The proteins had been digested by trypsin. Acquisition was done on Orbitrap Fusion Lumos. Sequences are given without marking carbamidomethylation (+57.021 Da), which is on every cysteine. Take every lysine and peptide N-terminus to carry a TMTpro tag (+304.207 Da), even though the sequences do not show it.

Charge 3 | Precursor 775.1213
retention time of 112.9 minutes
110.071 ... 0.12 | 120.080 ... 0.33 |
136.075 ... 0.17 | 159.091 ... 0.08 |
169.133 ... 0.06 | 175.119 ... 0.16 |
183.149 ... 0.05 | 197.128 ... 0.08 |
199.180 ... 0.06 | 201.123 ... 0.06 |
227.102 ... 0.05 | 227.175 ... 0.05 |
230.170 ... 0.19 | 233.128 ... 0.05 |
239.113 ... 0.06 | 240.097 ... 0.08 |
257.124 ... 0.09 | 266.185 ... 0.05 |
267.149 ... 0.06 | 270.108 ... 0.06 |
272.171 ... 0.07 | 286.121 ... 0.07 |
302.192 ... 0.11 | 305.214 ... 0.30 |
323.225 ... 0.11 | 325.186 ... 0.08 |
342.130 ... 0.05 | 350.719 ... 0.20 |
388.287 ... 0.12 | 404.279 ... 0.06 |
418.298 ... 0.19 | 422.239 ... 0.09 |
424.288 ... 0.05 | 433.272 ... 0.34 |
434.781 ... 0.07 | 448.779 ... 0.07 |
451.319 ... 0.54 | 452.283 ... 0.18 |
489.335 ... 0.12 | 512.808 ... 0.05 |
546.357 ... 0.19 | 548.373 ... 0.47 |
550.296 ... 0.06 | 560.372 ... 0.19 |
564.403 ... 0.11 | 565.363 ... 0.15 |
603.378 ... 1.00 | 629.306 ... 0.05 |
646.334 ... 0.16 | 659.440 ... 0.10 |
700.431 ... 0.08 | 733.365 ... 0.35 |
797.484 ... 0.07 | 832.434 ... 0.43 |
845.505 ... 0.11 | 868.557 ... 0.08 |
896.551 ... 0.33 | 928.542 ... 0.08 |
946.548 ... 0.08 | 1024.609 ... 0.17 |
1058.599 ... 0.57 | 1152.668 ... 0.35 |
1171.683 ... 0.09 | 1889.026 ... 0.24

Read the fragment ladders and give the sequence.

Precursor m/z 775.1213 at 3+ works out to 2322.342 Da neutral mass.

Starting from water plus a proton (19.018), the y series reads from the C-terminus:
y1 175.119: +156.101 = R
y 646.334: +471.215 = unidentified residues
y 733.365: +87.031 = S
y 832.434: +99.069 = V
y 1058.599: +226.165 = possibly L/I + L/I
y 1171.683: +113.084 = L/I
From the end of the y ladder to the whole peptide (MH+): 1151.67 = unidentified residues

b ladder, starting at 1.007 for a proton, read from the N-terminus:
b1 433.272: +432.265 = Q with the terminal +304.21
b2 546.357: +113.085 = L/I
b3 603.378: +57.021 = G
b4 700.431: +97.053 = P
b5 797.484: +97.053 = P
b6 896.551: +99.067 = V
b7 1024.609: +128.058 = Q
b8 1152.668: +128.059 = Q

Reading, N- to C-terminus: QLGPPVQQL[gap 226.165]VS[gap 471.215]R (unresolved stretches are given as masses). Read L as L or I.

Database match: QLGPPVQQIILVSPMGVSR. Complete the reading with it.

226.165 = IL (calculated 226.168)
471.215 = PMGVS (calculated 471.215)
Total: 2322.342 Da calculated, 2322.342 Da from the precursor.

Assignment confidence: almost certain
Assignments:
* 169.133 = int. PV-CO
* 175.119 = y1
* 197.128 = int. PV
* 199.180 = int. II-CO
* 227.175 = int. II
* 257.124 = int. QQ
* 286.121 = int. PMG
* 305.214 = tag ion
* 325.186 = int. PVQ
* 422.239 = int. PPVQ
* 433.272 = b1
* 546.357 = b2
* 550.296 = int. PPVQQ
* 603.378 = b3
* 629.306 = y6-NH3
* 646.334 = y6
* 700.431 = b4
* 733.365 = y7
* 797.484 = b5
* 832.434 = y8
* 868.557 = a6
* 896.551 = b6
* 1024.609 = b7
* 1058.599 = y10
* 1152.668 = b8
* 1171.683 = y11